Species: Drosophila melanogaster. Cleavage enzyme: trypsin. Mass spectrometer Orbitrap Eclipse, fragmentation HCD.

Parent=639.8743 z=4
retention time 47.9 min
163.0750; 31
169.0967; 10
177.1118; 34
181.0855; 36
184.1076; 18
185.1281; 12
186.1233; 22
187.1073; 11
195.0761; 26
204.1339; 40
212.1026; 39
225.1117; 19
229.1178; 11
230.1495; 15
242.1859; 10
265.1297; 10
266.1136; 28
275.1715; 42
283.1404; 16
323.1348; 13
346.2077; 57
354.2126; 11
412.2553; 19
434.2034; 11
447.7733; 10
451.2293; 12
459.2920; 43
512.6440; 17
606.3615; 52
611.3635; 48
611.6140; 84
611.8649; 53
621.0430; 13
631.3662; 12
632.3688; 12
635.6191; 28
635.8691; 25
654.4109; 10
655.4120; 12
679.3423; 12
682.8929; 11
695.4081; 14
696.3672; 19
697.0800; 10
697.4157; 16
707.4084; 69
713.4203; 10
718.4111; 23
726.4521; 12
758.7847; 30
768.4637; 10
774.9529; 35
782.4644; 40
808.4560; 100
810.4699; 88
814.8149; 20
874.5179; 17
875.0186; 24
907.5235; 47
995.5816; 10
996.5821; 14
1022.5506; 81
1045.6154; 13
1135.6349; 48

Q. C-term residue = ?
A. Lysine (K)

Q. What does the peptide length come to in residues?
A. Length: 25 residues.

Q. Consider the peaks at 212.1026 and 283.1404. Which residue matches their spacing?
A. Delta = 71.0378; match: alanine (A) (residue mass 71.0371).

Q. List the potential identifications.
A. NPAGKVELKALATKLDVTTFIAAGK
Conf.: near certain, 99%

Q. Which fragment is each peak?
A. [(808.4560, "y8"), (810.4699, "y16²⁺"), (611.6140, "y24⁴⁺ iso1"), (1022.5506, "y10"), (707.4084, "y7"), (346.2077, "y4"), (611.8649, "y24⁴⁺ iso2"), (606.3615, "y6"), (611.3635, "y24⁴⁺"), (1135.6349, "y11"), (907.5235, "y9"), (459.2920, "y5"), (275.1715, "y3"), (204.1339, "y2"), (782.4644, "y23³⁺"), (212.1026, "b2"), (774.9529, "y15²⁺"), (758.7847, "y22³⁺"), (635.6191, "p-NH3⁴⁺"), (266.1136, "b3-NH3"), (195.0761, "b2-NH3"), (635.8691, "p-NH3⁴⁺ iso1"), (875.0186, "b17²⁺"), (718.4111, "y14²⁺"), (186.1233, "y2-H2O"), (814.8149, "y24³⁺"), (696.3672, "b7"), (184.1076, "a2"), (874.5179, "y17²⁺"), (283.1404, "b3"), (697.4157, "y20³⁺ iso1"), (230.1495, "y5²⁺"), (323.1348, "b4-NH3"), (621.0430, "y18³⁺"), (632.3688, "y12²⁺"), (185.1281, "int. AL"), (679.3423, "b7-NH3"), (451.2293, "b5-NH3"), (229.1178, "int. VE"), (682.8929, "y13²⁺"), (187.1073, "y2-NH3"), (354.2126, "int. PAGK"), (169.0967, "int. PA"), (242.1859, "int. LK"), (265.1297, "b3-H2O"), (995.5816, "y19²⁺"), (697.0800, "y20³⁺")]